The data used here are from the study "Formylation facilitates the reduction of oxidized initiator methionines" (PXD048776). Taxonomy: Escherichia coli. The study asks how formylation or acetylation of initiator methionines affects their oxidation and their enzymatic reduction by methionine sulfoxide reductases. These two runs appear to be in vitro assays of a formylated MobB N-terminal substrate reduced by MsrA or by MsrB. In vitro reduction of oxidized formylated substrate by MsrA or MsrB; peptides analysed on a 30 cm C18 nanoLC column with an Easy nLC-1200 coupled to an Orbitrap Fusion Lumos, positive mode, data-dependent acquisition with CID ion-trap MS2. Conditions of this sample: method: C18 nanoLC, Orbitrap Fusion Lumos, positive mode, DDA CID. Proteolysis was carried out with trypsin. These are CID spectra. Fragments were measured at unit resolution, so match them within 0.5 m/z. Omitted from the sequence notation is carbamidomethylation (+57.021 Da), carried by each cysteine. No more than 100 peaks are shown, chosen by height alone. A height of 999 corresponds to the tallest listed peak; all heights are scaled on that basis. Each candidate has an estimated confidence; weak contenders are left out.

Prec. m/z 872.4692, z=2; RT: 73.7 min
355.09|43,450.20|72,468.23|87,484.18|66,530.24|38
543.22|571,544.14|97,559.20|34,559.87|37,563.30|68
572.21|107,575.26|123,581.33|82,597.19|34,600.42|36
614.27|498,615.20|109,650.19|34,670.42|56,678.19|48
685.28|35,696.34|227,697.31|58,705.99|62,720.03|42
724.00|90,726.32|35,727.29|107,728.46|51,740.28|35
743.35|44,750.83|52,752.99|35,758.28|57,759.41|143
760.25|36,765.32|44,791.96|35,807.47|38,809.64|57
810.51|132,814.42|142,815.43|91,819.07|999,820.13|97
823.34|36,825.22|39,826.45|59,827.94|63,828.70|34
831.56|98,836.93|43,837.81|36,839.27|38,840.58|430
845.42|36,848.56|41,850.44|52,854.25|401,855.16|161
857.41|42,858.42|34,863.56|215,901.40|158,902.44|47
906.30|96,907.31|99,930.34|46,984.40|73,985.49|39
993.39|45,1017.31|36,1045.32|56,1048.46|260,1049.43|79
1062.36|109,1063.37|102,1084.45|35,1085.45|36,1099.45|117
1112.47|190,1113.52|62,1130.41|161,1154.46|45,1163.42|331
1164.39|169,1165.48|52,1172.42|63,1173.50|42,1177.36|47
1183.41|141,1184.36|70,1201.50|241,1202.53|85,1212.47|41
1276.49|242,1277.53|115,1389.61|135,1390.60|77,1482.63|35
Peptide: PGTVLIDM(+15.99)SSIAPLASR
Conf.: 99%
PTMs: oxidation on M8
Elemental formula: C75H130N20O25S
Monoisotopic mass: 1742.9237 Da
Precursor mass error: +0.1 ppm
Explained intensity: 49%
Bond coverage: 10 of 16
Protein match: 2-hydroxy-3-oxopropionate reductase (garR, P0ABQ2)
Position in protein: 86-102
Measured neutral mass: 1742.924 Da
Peak assignments: b4 = 355.09, b5-H2O = 450.20, b5 = 468.23, y5 = 543.22, y5 13C = 544.14, b6-H2O = 563.30, b6 = 581.33, y6-NH3 = 597.19, y6 = 614.27, y6 13C = 615.20, b7-H2O = 678.19, b7 = 696.34, b7 13C = 697.31, y7 = 727.29, y7 13C = 728.46, y8 = 814.42, y8 13C = 815.43, precursor-H2O 2+ = 863.56, y9 = 901.40, b9 = 930.34, b10 = 1017.31, y10 = 1048.46, y10 13C = 1049.43, b11-H2O = 1112.47, b11-H2O 13C = 1113.52, b11 = 1130.41, y11 = 1163.42, y11 13C = 1164.39, b12-H2O = 1183.41, b12-H2O 13C = 1184.36, b12 = 1201.50, b12 13C = 1202.53, y12 = 1276.49, y12 13C = 1277.53, y13 = 1389.61, y13 13C = 1390.60, b15 = 1482.63